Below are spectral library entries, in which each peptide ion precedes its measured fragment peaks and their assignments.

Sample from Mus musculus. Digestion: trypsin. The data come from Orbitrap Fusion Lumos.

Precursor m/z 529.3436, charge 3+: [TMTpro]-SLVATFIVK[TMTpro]
[
120.08(874) = imm F
136.08(52)
155.08(70)
221.13(62)
230.11(56)
230.17(146)
233.16(78)
305.21(142) = cleaved tag
388.29(57)
392.25(124) = b1
418.30(131)
451.32(1000) = y1
487.32(69) = b2-H2O
505.33(562) = b2
508.34(97)
546.36(65)
550.39(950) = y2
576.40(57) = a3
580.34(122)
588.40(69)
604.40(689) = b3
663.47(218) = y3
675.44(486) = b4
732.46(76)
758.47(927) = b5-H2O
776.48(484) = b5
781.44(74)
877.55(127)
895.56(58) = a6
905.54(153) = b6-H2O
923.55(150) = b6
1153.71(57)
1265.75(53)
1267.74(90)
1271.76(128)
1273.77(105)
1275.78(210)
1277.77(83)
1429.89(734)
1586.01(353) = parent
]
ID confidence: almost certain, 99%

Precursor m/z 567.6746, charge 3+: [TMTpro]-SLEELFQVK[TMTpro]
[
120.08(356) = imm F
136.08(201)
230.17(93)
245.08(43)
276.13(67) = int. FQ
279.10(70)
305.21(102) = cleaved tag
376.29(39)
392.18(38)
392.25(70) = b1
404.28(177)
418.30(58)
451.32(1000) = y1
505.33(107) = b2
517.37(365)
550.39(299) = y2
551.35(48)
564.40(194)
588.44(44)
616.44(617)
634.37(246) = b3
660.44(69) = y3-H2O
661.42(106) = y3-NH3
678.45(89) = y3
693.45(59)
729.52(141)
730.52(183)
735.42(84) = a4
743.41(58)
763.42(772) = b4
808.47(80)
825.52(42) = y4
848.50(67) = a5
876.50(364) = b5
977.61(61)
978.62(64)
979.62(154)
1008.61(86)
1023.57(55) = b6
1134.74(227)
]
ID confidence: almost certain, 99%

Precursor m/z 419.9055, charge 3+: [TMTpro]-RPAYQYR
[
110.07(224)
112.09(127) = imm R-NH3
115.09(119)
116.07(69)
136.08(476) = imm Y
141.10(71) = int. PA-CO
158.09(176) = y1-NH3
169.10(119) = int. PA
175.12(430) = y1
230.17(134)
271.17(63) = b2-NH3++
292.13(82) = int. YQ
301.18(61)
305.21(389) = cleaved tag
321.16(107) = y2-NH3
322.24(78)
323.22(83)
332.16(73) = int. PAY
338.18(79) = y2
348.26(110)
376.25(58)
388.29(125)
444.29(275)
449.21(64) = y3-NH3
451.32(307)
460.22(92) = int. PAYQ
461.30(70)
466.24(106) = y3
612.38(72) = b3-NH3
629.30(255) = y4
700.34(228) = y5
764.47(102)
780.37(72) = y6-NH3
797.39(1000) = y6
809.49(72)
892.53(74)
898.47(81)
1085.56(132)
1102.58(508)
1257.71(526) = parent
]
ID confidence: almost certain, 99%

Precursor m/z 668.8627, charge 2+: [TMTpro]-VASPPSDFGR
[
110.07(168)
120.08(97) = imm F
136.08(59)
158.09(119) = y1-NH3
175.12(321) = y1
185.09(56) = int. SP
215.11(81) = y2-NH3
230.17(225)
232.14(53) = y2
282.14(56) = int. SPP
300.12(62) = int. PSD
303.97(82)
305.21(285) = cleaved tag
321.98(71)
323.22(80)
362.18(77) = y3-NH3
362.24(52)
376.29(139) = a1
379.21(911) = y3
397.17(229) = int. PPSD
404.28(219) = b1
415.04(64)
451.32(124)
475.32(140) = b2
494.23(48) = y4
544.24(60) = int. PPSDF
544.34(85) = b3-H2O
562.35(240) = b3
618.29(150)
619.27(77)
661.29(53) = y6-NH3
715.34(180)
758.35(246) = y7-NH3
775.37(218) = y7
862.40(64) = y8
933.44(121) = y9
1159.56(56)
1163.58(217)
1176.58(216)
1179.59(1000)
]
ID confidence: almost certain, 99%

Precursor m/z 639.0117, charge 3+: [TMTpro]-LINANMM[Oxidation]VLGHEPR
[
110.07(419) = imm H
120.08(165)
136.08(290)
175.12(274) = y1
186.09(108) = int. NA
230.17(246)
255.14(122) = y2-NH3
272.17(1000) = y2
305.21(358) = cleaved tag
321.21(171)
323.22(324)
324.13(141) = int. GHE
388.29(109)
390.30(264) = a1
404.28(146)
418.30(959) = b1
433.27(121)
437.21(132) = int. LGHE
451.32(527)
468.28(114)
469.28(211)
475.32(138)
531.38(720) = b2
538.27(230) = y4
568.35(254)
595.29(823) = y5
614.42(111)
645.42(866) = b3
707.40(110)
708.38(842) = y6
716.46(660) = b4
768.42(191)
807.45(579) = y7
830.50(934) = b5
890.48(470) = y8-CH4SO
961.55(326) = b6
1021.52(214) = y9-CH4SO
1027.56(119)
1077.55(121)
1120.63(204)
]
ID confidence: highly likely, 95%

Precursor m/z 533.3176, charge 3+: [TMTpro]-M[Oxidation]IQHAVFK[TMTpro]
[
110.07(1000) = imm H
136.08(181)
159.09(226)
175.12(272)
230.17(445)
305.21(525) = cleaved tag
323.22(422)
376.25(142)
388.29(186)
404.28(212)
418.30(226)
420.24(218)
420.26(137)
434.26(187)
451.25(148) = b5++
451.32(735) = y1
452.25(377) = b1
475.32(265)
501.34(155) = b2-CH4SO
505.33(195)
508.34(328)
565.33(208) = b2
576.37(943)
598.39(605) = y2
623.37(170)
629.39(526) = b3-CH4SO
675.44(280)
676.44(423)
693.39(443) = b3
697.46(382) = y3
747.48(197)
766.45(239) = b4-CH4SO
768.49(215) = y4
802.46(237) = a4
830.45(298) = b4
853.58(141)
880.57(505)
910.48(205)
1018.63(221)
1147.68(387)
]
ID confidence: almost certain, 99%